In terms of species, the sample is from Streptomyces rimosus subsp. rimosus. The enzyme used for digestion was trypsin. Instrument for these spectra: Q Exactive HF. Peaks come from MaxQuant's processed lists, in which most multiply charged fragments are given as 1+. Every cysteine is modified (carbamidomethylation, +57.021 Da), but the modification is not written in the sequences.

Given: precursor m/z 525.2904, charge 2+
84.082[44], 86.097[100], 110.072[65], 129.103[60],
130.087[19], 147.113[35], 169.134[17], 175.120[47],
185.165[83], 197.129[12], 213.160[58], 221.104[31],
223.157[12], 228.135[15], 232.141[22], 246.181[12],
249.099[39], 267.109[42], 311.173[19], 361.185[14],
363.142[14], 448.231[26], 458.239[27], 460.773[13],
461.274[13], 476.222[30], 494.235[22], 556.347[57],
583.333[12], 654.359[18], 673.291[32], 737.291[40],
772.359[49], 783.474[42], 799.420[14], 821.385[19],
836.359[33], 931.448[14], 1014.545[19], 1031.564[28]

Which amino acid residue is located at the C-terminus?
The residue is lysine (K).

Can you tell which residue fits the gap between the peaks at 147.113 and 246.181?
The difference is 99.068, which corresponds to valine (V), residue mass 99.068.

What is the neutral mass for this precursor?
1048.566 Da, i.e. (m/z − 1.00728) × 2.

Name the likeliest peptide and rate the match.
  EHGGIPVNVK [confident, 99%]

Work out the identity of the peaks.
147.11: y1, 246.18: y2, 556.35: y5, 783.47: y8, 460.77: y9^2, 267.11: b2, 494.24: b5, 129.10: y1-H2O, 130.09: y1-NH3, 249.10: b2-H2O, 363.14: b4-H2O, 476.22: b5-H2O, 228.14: int GGI, 311.17: int PVN, 84.08: Imm-K-NH3, 86.10: Imm-L/I, 110.07: Imm-H, 461.27: y9^2 13C

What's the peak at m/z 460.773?
m/z 460.773 = y9^2; the last 9 residues (HGGIPVNVK), charge 2+.